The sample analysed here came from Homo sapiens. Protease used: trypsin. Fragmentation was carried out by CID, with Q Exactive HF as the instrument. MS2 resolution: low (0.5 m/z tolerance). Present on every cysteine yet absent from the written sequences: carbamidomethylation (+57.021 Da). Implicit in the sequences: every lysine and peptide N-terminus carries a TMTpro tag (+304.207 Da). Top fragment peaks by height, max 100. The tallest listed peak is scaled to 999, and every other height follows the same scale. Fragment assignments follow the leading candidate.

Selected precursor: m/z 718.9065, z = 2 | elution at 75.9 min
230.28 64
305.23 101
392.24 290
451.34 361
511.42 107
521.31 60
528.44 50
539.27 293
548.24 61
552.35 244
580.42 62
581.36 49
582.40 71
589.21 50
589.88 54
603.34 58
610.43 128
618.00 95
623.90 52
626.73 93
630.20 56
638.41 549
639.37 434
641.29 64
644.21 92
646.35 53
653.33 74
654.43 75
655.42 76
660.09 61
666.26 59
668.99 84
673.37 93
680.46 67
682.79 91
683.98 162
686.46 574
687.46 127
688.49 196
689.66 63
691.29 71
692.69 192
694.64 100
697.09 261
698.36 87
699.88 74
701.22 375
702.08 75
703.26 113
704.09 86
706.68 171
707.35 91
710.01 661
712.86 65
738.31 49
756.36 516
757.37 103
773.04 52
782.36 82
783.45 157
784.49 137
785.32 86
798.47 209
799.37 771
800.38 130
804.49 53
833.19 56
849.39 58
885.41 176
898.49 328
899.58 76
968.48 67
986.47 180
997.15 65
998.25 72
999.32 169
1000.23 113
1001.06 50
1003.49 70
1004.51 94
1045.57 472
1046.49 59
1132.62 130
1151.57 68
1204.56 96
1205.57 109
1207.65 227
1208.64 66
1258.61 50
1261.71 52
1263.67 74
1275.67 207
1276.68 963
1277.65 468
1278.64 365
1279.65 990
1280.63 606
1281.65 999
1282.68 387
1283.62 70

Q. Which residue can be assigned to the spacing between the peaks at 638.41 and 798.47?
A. Measured gap 160.06 versus residue mass 160.03: a match to cysteine (C) with carbamidomethylation.

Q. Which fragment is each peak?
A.
mz,ion
392.24,b1
451.34,y1
511.42,a2
521.31,b2-H2O
539.27,b2
552.35,y2
610.43,a3
638.41,b3
710.01,prec-H2O^2+
782.36,y4-NH3
798.47,b4
799.37,y4
800.38,y4 13C
885.41,b5
898.49,y5
899.58,y5 13C
968.48,b6-H2O
986.47,b6
1045.57,y6
1046.49,y6 13C

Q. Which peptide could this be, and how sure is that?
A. SFVCSTK (prob. 0.99)

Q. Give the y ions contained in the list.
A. y1, y2, y4, y5 and y6.

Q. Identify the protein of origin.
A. Cell division control protein 45 homolog (CDC45, O75419), residues 476 to 482.

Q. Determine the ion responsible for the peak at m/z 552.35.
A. Assignment for m/z 552.35: y2, i.e. the last 2 residues (TK), charge 1+.

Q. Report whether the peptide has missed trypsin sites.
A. Zero missed sites.